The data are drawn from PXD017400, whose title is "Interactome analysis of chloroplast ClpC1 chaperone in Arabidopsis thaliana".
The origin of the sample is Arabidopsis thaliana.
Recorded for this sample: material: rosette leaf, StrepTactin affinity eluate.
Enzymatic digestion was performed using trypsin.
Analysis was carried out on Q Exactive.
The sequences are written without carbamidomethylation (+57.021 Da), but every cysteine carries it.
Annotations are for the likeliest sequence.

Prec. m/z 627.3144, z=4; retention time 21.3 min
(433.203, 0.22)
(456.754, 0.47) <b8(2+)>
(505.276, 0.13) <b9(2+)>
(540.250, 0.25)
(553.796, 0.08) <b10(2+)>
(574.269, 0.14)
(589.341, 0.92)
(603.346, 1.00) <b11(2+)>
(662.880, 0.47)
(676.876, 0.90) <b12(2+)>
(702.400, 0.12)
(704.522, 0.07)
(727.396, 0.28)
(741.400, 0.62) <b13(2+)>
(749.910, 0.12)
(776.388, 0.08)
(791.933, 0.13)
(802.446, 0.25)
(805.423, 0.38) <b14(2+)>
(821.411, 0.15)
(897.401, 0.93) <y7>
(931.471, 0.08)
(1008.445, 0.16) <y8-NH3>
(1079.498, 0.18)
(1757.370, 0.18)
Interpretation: RLVNSREGPPVFEQPEMTYEK - 90%
Chemical formula: C110H172N30O35S
Calculated monoisotopic mass: 2505.2322 Da
Explained intensity: 56%
Backbone bonds with an ion: 7 of 20
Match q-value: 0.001
Neutral mass: 2505.228 Da
Stretches of unproven order: R1-G8, P15-K21